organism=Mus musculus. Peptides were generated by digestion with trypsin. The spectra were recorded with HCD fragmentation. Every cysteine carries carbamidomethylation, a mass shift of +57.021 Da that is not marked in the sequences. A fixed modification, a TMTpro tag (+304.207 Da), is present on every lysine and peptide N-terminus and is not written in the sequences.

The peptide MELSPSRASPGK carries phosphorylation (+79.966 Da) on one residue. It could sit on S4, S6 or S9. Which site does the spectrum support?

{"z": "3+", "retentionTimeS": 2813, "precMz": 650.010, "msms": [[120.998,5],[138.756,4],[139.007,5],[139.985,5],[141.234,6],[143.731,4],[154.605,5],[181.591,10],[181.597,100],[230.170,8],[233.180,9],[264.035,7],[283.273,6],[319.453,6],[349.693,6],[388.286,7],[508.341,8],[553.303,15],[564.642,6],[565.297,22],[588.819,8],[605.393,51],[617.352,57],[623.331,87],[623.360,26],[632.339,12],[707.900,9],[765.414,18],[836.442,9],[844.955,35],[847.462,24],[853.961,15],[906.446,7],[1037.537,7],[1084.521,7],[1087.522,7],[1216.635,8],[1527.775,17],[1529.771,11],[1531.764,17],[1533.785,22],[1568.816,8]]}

The modified site is S9, giving MELSPSRAS[Phospho]PGK. The observation of b7²⁺ at 553.303 and b8²⁺ at 588.819 is consistent with S9 and inconsistent with S6. Take b7²⁺ at 553.303, b8²⁺ at 588.819 and b4 at 765.414: this evidence fits S9 and not S4.

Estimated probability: 0.99
Interpreted peaks: 508.341 [y2 +GK]; 605.393 [y3 +P]; 565.297 [b2 +ME]; 765.414 [b4 +LS]; 553.303 [b7²⁺ +PSR]; 588.819 [b8²⁺ +A]; 707.900 [y11-H3PO4²⁺]; 623.331 [b9-H3PO4²⁺]; 617.352 [precursor-H3PO4³⁺]